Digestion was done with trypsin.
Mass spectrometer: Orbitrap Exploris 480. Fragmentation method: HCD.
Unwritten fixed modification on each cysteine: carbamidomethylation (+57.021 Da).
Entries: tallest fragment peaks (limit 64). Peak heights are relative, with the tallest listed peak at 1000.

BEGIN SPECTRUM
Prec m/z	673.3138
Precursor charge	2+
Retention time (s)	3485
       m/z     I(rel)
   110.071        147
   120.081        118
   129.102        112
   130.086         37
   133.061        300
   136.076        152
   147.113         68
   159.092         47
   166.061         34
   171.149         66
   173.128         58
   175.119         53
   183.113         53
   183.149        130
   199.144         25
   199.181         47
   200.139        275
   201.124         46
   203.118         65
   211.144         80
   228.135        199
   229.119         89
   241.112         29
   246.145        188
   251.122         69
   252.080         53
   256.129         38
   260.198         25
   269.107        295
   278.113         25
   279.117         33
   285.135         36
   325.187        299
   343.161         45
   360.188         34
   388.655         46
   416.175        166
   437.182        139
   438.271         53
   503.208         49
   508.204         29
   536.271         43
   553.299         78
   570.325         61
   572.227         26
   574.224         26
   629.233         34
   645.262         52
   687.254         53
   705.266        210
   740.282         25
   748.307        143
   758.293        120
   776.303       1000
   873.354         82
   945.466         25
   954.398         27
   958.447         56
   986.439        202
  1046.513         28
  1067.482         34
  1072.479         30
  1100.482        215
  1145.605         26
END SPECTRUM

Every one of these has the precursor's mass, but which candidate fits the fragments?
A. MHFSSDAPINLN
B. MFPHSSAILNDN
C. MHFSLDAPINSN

Option A. The b and y ions that match come to 14 for A, 2 for B and 4 for C.

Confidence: 0.99
What each peak is: y(1) (133.061); y(2) (246.145); y(3) (360.188); y(5) (570.325); b(2) (269.107); b(3) (416.175); b(4) (503.208); b(6) (705.266); b(7) (776.303); b(7)++ (388.655); b(8) (873.354); b(8)++ (437.182); b(9) (986.439); b(10) (1100.482); y(2)-H2O (228.135); y(2)-NH3 (229.119); y(3)-NH3 (343.161); y(5)-NH3 (553.299); b(5)-H2O (572.227); b(6)-H2O (687.254); b(7)-H2O (758.293); a(2) (241.112); a(7) (748.307); a(9) (958.447); PI-CO internal (183.149); PI internal (211.144); HF internal (285.135); PIN internal (325.187); PINL internal (438.271); immonium H (110.071); immonium F (120.081)